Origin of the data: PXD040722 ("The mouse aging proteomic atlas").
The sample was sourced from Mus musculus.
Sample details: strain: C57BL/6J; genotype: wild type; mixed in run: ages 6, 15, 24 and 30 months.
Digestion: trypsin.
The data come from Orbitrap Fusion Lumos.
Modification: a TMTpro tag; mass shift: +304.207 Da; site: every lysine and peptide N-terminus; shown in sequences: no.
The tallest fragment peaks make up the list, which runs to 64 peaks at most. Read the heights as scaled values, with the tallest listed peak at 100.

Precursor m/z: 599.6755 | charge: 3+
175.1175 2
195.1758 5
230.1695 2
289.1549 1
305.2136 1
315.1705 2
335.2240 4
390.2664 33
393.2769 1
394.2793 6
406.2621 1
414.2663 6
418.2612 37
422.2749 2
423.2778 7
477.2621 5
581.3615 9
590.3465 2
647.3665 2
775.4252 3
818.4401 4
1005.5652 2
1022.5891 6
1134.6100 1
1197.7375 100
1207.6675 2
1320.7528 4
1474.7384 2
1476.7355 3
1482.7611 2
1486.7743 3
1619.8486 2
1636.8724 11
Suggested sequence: GDIGQP(ox)GSTGKR - 35%
Peak assignments: 175.1175 (y1), 305.2136 (intact tag), 477.2621 (b2), 590.3465 (b3), 647.3665 (b4), 775.4252 (b5), 1005.5652 (y7-NH3), 1022.5891 (y7), 1207.6675 (y9), 1320.7528 (y10)